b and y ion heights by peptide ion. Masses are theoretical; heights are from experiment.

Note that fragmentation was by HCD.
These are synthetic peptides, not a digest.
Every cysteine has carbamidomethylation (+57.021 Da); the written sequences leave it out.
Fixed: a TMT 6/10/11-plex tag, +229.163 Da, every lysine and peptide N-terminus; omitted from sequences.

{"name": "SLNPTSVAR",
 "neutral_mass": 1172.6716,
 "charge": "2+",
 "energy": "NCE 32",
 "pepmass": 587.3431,
 "mz_array": [175.119, 246.156, 317.202, 345.224, 430.286, 432.257, 533.304, 544.329, 630.357, 641.382, 742.430, 744.400, 829.462, 857.484, 928.530, 999.567],
 "intensity_array": [649, 60, 340, 40, 270, 70, 30, 999, 599, 40, 210, 370, 549, 400, 380, 500],
 "assignment": ["y(1)", "y(2)", "b(1)", "y(3)", "b(2)", "y(4)", "y(5)", "b(3)", "y(6)", "b(4)", "b(5)", "y(7)", "b(6)", "y(8)", "b(7)", "b(8)"]}

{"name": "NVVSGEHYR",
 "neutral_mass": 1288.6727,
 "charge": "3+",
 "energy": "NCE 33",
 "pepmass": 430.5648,
 "mz_array": [175.119, 238.124, 331.156, 338.182, 344.213, 374.672, 443.282, 475.241, 476.756, 542.350, 604.284, 629.382, 661.305, 686.403, 748.337, 815.446, 847.406],
 "intensity_array": [110, 160, 80, 180, 519, 90, 999, 210, 30, 140, 50, 40, 180, 70, 619, 60, 40],
 "assignment": ["y(1)", "y(3)^2", "y(5)^2", "y(2)", "b(1)", "y(6)^2", "b(2)", "y(3)", "b(7)^2", "b(3)", "y(4)", "b(4)", "y(5)", "b(5)", "y(6)", "b(6)", "y(7)"]}

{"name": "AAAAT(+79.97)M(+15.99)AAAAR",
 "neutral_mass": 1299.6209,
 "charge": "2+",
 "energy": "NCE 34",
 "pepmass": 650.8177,
 "mz_array": [175.119, 230.137, 246.156, 301.207, 317.193, 372.244, 388.230, 443.282, 459.267, 514.319, 606.303],
 "intensity_array": [999, 50, 250, 849, 320, 589, 360, 370, 380, 310, 519],
 "assignment": ["y(1)", "y(5)^2", "y(2)", "b(1)", "y(3)", "b(2)", "y(4)", "b(3)", "y(5)", "b(4)", "y(6)"]}

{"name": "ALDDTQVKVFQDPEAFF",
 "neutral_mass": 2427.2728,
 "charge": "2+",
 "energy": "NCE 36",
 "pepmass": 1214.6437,
 "mz_array": [301.207, 313.155, 414.291, 529.318, 610.287, 644.345, 665.393, 714.927, 745.393, 788.461, 852.490, 873.452, 910.004, 958.530, 972.520, 1023.051, 1058.570, 1132.104, 1329.778, 1428.846, 1456.767, 1575.915, 1819.000],
 "intensity_array": [130, 20, 80, 210, 50, 270, 250, 200, 40, 140, 140, 130, 999, 20, 110, 170, 90, 30, 70, 40, 10, 10, 20],
 "assignment": ["b(1)", "y(2)", "b(2)", "b(3)", "y(5)", "b(4)", "b(8)^2", "b(9)^2", "b(5)", "b(10)^2", "b(11)^2", "b(6)", "b(12)^2", "b(13)^2", "b(7)", "b(14)^2", "b(15)^2", "b(16)^2", "b(8)", "b(9)", "y(10)", "b(10)", "b(12)"]}

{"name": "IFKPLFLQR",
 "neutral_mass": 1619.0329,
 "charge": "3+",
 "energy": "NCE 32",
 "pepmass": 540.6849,
 "mz_array": [175.119, 343.254, 416.262, 424.294, 490.323, 529.362, 563.330, 565.866, 602.897, 639.400, 659.439, 676.414, 723.468, 773.467],
 "intensity_array": [609, 240, 30, 619, 80, 619, 60, 130, 999, 539, 669, 30, 709, 490],
 "assignment": ["y(1)", "b(1)", "y(3)", "b(3)^2", "b(2)", "b(5)^2", "y(4)", "y(7)^2", "b(6)^2", "y(8)^2", "b(7)^2", "y(5)", "b(8)^2", "y(6)"]}

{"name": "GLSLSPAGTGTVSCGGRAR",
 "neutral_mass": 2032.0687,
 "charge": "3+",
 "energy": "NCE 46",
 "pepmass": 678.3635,
 "mz_array": [175.119, 246.156, 287.192, 338.669, 382.185, 400.276, 482.243, 487.308, 510.754, 516.300, 600.392, 673.833, 676.331, 687.424, 717.349, 763.363, 784.477, 855.514, 862.431, 912.535, 1020.500],
 "intensity_array": [320, 70, 270, 30, 40, 370, 80, 999, 30, 70, 629, 40, 50, 889, 40, 90, 30, 80, 30, 70, 30],
 "assignment": ["y(1)", "y(2)", "b(1)", "y(6)^2", "y(7)^2", "b(2)", "y(9)^2", "b(3)", "y(10)^2", "y(5)", "b(4)", "y(14)^2", "y(6)", "b(5)", "y(15)^2", "y(7)", "b(6)", "b(7)", "y(8)", "b(8)", "y(10)"]}

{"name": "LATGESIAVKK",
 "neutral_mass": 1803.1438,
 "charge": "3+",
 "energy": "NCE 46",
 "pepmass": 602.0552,
 "mz_array": [343.254, 367.270, 376.276, 414.291, 416.805, 452.323, 508.865, 515.339, 552.381, 572.361, 616.903, 645.413, 695.937, 701.403, 714.945, 731.456, 733.534, 788.435, 832.602, 901.519, 903.639, 972.556, 1016.723, 1071.625, 1103.755, 1232.798, 1289.819, 1390.867, 1461.904],
 "intensity_array": [999, 60, 869, 619, 80, 160, 70, 290, 90, 260, 20, 80, 70, 529, 20, 100, 290, 589, 130, 260, 210, 280, 30, 100, 60, 30, 50, 10, 10],
 "assignment": ["b(1)", "y(2)^2", "y(1)", "b(2)", "y(3)^2", "y(4)^2", "y(5)^2", "b(3)", "y(6)^2", "b(4)", "y(7)^2", "y(8)^2", "y(9)^2", "b(5)", "b(10)^2", "y(10)^2", "y(2)", "b(6)", "y(3)", "b(7)", "y(4)", "b(8)", "y(5)", "b(9)", "y(6)", "y(7)", "y(8)", "y(9)", "y(10)"]}

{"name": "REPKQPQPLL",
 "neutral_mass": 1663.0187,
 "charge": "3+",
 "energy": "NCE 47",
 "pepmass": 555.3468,
 "mz_array": [132.102, 193.639, 245.186, 258.161, 306.687, 342.239, 386.271, 470.297, 485.316, 515.314, 526.837, 567.350, 597.872, 612.367, 639.885, 661.901, 1097.683],
 "intensity_array": [200, 345, 545, 291, 36, 382, 672, 345, 944, 345, 999, 73, 672, 345, 272, 563, 36],
 "assignment": ["y(1)", "b(1)^2", "y(2)", "b(2)^2", "b(3)^2", "y(3)", "b(1)", "y(4)", "b(4)^2", "b(2)", "y(7)^2", "y(5)", "b(6)^2", "b(3)", "y(9)^2", "b(7)^2", "b(5)"]}

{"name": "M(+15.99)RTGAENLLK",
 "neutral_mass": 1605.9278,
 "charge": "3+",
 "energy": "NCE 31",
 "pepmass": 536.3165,
 "mz_array": [376.276, 446.231, 489.360, 503.253, 559.795, 602.444, 615.872, 616.337, 716.487],
 "intensity_array": [799, 400, 999, 200, 400, 200, 200, 200, 400],
 "assignment": ["y(1)", "b(6)^2", "y(2)", "b(7)^2", "b(8)^2", "y(3)", "y(9)^2", "b(9)^2", "y(4)"]}

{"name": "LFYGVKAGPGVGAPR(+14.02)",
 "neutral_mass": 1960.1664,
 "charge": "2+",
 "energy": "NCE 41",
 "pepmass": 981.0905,
 "mz_array": [189.135, 286.187, 343.254, 357.224, 414.246, 490.323, 570.336, 619.389, 626.390, 647.900, 653.386, 654.901, 667.389, 710.407, 724.410, 724.937, 774.471, 795.447, 802.982, 809.476, 838.500, 1152.705, 1166.734, 1294.792, 1308.795, 1448.867, 1471.858, 1618.927],
 "intensity_array": [440, 190, 999, 70, 80, 539, 50, 70, 40, 160, 230, 50, 110, 360, 220, 210, 50, 140, 160, 200, 110, 110, 90, 60, 160, 50, 90, 60],
 "assignment": ["y(1)", "y(2)", "b(1)", "y(3)", "y(4)", "b(2)", "y(6)", "b(7)^2", "y(11)^2", "b(8)^2", "b(3)", "y(12)^2", "y(7)", "b(4)", "y(8)", "b(10)^2", "b(11)^2", "y(9)", "b(12)^2", "b(5)", "b(13)^2", "y(10)", "b(6)", "b(8)", "y(12)", "b(10)", "y(13)", "y(14)"]}

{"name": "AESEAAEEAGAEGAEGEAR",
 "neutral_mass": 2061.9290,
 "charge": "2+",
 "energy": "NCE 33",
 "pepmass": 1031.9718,
 "mz_array": [175.119, 246.156, 301.207, 375.199, 430.250, 432.220, 517.282, 561.263, 632.300, 646.325, 689.321, 717.362, 788.399, 818.364, 917.441, 946.422, 1017.460, 1046.484, 1117.521, 1146.502, 1174.542, 1245.580, 1275.545, 1346.582, 1374.622, 1417.619, 1431.644, 1502.681, 1546.662, 1631.723, 1633.694, 1762.736, 1817.787, 1888.825],
 "intensity_array": [490, 999, 579, 50, 889, 869, 300, 80, 60, 829, 839, 629, 529, 140, 589, 350, 679, 659, 320, 360, 150, 180, 190, 250, 230, 280, 40, 60, 80, 90, 130, 70, 50, 20],
 "assignment": ["y(1)", "y(2)", "b(1)", "y(3)", "b(2)", "y(4)", "b(3)", "y(5)", "y(6)", "b(4)", "y(7)", "b(5)", "b(6)", "y(8)", "b(7)", "y(10)", "y(11)", "b(8)", "b(9)", "y(12)", "b(10)", "b(11)", "y(13)", "y(14)", "b(12)", "y(15)", "b(13)", "b(14)", "y(16)", "b(15)", "y(17)", "y(18)", "b(17)", "b(18)"]}

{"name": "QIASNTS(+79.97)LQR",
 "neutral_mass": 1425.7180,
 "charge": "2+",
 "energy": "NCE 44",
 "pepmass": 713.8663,
 "mz_array": [175.119, 303.178, 358.229, 416.262, 471.313, 542.350, 629.382, 743.425, 844.473],
 "intensity_array": [739, 90, 999, 90, 420, 310, 200, 200, 20],
 "assignment": ["y(1)", "y(2)", "b(1)", "y(3)", "b(2)", "b(3)", "b(4)", "b(5)", "b(6)"]}

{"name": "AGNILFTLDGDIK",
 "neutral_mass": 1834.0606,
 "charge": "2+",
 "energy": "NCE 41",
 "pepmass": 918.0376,
 "mz_array": [301.207, 358.229, 376.276, 472.272, 489.360, 585.356, 604.387, 661.408, 698.440, 776.435, 845.508, 889.519, 946.556, 990.567, 1059.640, 1137.635, 1174.667, 1250.719, 1346.715],
 "intensity_array": [240, 200, 480, 999, 689, 559, 40, 300, 370, 80, 150, 50, 70, 50, 10, 50, 50, 30, 50],
 "assignment": ["b(1)", "b(2)", "y(1)", "b(3)", "y(2)", "b(4)", "y(3)", "y(4)", "b(5)", "y(5)", "b(6)", "y(6)", "b(7)", "y(7)", "b(8)", "y(8)", "b(9)", "y(9)", "b(11)"]}